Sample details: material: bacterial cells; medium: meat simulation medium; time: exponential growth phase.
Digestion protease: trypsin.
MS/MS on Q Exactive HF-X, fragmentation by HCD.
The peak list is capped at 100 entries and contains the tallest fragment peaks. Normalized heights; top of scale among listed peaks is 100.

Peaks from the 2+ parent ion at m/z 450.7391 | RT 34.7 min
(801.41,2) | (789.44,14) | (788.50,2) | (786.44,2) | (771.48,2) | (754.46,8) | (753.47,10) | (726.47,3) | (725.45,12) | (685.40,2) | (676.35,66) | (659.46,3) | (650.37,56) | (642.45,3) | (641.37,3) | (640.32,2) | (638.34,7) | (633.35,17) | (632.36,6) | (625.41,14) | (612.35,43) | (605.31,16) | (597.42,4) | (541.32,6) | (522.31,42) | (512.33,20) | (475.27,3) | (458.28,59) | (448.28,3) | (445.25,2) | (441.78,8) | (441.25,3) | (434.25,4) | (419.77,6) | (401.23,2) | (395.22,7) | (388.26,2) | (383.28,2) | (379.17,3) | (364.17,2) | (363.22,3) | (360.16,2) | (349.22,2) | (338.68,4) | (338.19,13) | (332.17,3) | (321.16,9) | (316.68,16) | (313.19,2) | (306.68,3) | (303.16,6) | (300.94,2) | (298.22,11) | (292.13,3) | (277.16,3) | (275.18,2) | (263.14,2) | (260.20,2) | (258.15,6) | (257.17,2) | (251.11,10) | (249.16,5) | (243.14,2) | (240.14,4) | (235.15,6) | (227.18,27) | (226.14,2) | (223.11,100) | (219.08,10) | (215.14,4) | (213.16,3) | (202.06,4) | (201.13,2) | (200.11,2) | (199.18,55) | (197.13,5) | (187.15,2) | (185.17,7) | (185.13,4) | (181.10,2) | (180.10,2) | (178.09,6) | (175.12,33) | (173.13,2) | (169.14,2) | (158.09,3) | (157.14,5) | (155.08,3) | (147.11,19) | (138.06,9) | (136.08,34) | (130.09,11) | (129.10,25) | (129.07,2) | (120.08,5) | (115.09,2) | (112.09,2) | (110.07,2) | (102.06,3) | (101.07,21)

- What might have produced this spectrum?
  SYQALYR
Probability: 0.85
Other contenders: n/a

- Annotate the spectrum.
  imm. Q 101.07 | imm. R-17 112.09 | imm. Y 136.08 | y1-17 158.09 | y1 175.12 | a2 223.11 | b2 251.11 | int QAL 313.19 | y2-17 321.16 | y2 338.19 | b3 379.17 | y3-17 434.25 | y4 522.31 | y5-17 633.35 | y5 650.37
Further peaks fit a co-eluting peptide: RLLELQK, 2+, precursor 450.29. Ions: y1 147.11 | y2 275.18 | b3 383.28 | y3 388.26 | b4 512.33 | b5 625.41 | b6 753.47